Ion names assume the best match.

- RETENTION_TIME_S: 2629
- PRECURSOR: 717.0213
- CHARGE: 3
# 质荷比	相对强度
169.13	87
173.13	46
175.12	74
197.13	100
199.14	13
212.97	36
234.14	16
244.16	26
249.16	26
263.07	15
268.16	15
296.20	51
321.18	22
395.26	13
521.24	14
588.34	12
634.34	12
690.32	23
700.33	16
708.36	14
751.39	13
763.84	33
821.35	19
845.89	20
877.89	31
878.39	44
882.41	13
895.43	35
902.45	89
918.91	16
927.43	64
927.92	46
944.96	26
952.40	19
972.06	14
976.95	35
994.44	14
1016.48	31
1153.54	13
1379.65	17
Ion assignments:
y1	175.12
y5	521.24
y6	634.34
y9	902.45
y10	1016.48
y11	1153.54
y13	1379.65
y13++	690.32
y14++	763.84
y15++	821.35
y16++	877.89
y17++	927.43
y18++	976.95
b2	197.13
b3	296.20
b4	395.26
y16-CH4SO++	845.89
y17-CH4SO++	895.43
y17-NH3++	918.91
y18-CH4SO++	944.96
a2	169.13
int(VV)	199.14
y16++ M+1	878.39
Potential peptides:
- VPVVIDM[+15.9949]PEHNPGNLGGTMR (0.99)
PTMs: oxidation on M7
Chemical formula: C91H149N27O29S2
Calculated monoisotopic mass: 2148.0456 Da
Precursor mass error: -1.6 ppm
Intensity explained: 70%
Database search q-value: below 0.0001
Protein match: CTP synthase 2 (CTPS2, Q1RMS2)
Location: 430-449
Organism: Bos taurus

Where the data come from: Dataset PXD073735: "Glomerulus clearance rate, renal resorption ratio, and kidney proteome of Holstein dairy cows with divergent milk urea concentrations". The biological material was derived from Bos taurus. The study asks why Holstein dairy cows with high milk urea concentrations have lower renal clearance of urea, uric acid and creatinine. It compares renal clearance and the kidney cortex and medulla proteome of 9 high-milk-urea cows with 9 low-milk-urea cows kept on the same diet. Recorded for this sample: strain: German Holstein; material: kidney cortex and medulla; medium: total mixed ration, 15% crude protein. Protein digestion was performed with trypsin. Tandem mass spectra were obtained on Q Exactive HF.